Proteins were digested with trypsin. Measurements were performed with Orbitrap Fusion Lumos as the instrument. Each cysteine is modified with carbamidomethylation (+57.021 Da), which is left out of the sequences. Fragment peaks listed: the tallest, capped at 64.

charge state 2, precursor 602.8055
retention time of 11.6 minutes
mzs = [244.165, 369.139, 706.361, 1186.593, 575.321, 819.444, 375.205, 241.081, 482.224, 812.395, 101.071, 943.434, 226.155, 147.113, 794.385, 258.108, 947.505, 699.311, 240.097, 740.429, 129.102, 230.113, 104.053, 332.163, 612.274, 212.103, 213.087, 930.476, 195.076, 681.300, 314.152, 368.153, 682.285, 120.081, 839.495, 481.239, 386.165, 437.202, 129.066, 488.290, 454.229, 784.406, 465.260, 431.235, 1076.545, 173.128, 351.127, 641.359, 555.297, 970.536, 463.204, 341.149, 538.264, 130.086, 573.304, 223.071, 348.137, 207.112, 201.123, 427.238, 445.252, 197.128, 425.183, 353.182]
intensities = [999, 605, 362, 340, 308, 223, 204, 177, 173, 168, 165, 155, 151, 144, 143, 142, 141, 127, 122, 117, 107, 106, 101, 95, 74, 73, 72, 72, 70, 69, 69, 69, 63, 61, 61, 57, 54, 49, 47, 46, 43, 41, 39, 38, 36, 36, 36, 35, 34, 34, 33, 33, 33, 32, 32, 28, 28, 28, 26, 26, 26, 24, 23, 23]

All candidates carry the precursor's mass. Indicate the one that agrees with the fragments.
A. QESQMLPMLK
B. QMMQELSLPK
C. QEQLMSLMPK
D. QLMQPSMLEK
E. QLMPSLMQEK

C fits best.

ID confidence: confident
Annotation:
m/z 244.165: y2
m/z 369.139: b3-NH3
m/z 706.361: y6
m/z 575.321: y5
m/z 819.444: y7
m/z 375.205: y3
m/z 241.081: b2-NH3
m/z 482.224: b4-NH3
m/z 812.395: b7-H2O
m/z 101.071: a1
m/z 943.434: b8-H2O
m/z 226.155: y2-H2O
m/z 147.113: y1
m/z 258.108: b2
m/z 947.505: y8
m/z 699.311: b6-H2O
m/z 240.097: b2-H2O
m/z 129.102: y1-H2O
m/z 230.113: a2
m/z 104.053: imm. M
m/z 332.163: int(LMS)
m/z 612.274: b5-H2O
m/z 930.476: y8-NH3
m/z 314.152: int(LMS-H2O)
m/z 368.153: b3-H2O
m/z 481.239: b4-H2O
m/z 386.165: b3
m/z 488.290: y4
m/z 1076.545: y9
m/z 173.128: int(SL-CO)
m/z 463.204: int(MSLM)
m/z 130.086: y1-NH3
m/z 201.123: int(SL)